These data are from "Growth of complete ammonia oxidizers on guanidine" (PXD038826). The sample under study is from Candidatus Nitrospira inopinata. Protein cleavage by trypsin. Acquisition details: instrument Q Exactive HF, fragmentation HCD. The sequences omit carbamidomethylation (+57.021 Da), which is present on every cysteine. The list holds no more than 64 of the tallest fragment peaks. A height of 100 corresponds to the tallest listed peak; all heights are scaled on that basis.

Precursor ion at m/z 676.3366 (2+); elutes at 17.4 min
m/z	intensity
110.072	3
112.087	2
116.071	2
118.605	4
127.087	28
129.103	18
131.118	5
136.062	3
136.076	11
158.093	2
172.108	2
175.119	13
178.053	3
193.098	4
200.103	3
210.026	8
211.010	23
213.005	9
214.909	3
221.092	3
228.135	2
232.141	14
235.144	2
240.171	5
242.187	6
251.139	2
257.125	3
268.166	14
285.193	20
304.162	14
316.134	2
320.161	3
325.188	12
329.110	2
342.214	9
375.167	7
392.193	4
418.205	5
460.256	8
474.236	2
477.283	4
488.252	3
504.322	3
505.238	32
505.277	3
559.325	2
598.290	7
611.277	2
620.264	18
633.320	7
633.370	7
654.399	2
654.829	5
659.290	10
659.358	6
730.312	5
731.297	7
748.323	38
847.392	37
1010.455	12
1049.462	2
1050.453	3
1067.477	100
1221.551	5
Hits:
  LK(carb)GYVQDSGEGR (confidence 0.80)
  (carb)-LKGYVQDSGEGR (confidence 0.10)
Source protein: Putative 6-phosphogluconate dehydrogenase YqeC (yqeC, A0A0S4KWT0)
Residues: 235-246
Organism: Candidatus Nitrospira
Precursor neutral mass: 1350.659 Da
Peak annotations (top candidate):
175.12,y_1 +R
232.14,y_2 +G
418.21,y_4 +GE
505.24,y_5 +S
620.26,y_6 +D
748.32,y_7 +Q
847.39,y_8 +V
1010.46,y_9 +Y
1067.48,y_10 +G
285.19,b_2 +LK(carb)
342.21,b_3 +G
505.28,b_4 +Y
158.09,y_1-NH3
730.31,y_7-H2O
731.30,y_7-NH3
1049.46,y_10-H2O
1050.45,y_10-NH3
1221.55,y_11-NH3
611.28,y_11-NH3++
268.17,b_2-NH3
325.19,b_3-NH3
488.25,b_4-NH3
477.28,a_4
193.10,internal GY-CO
221.09,internal GY
228.14,internal VQ
320.16,internal GYV
392.19,internal K(carb)GY
112.09,immonium R-NH3
136.08,immonium Y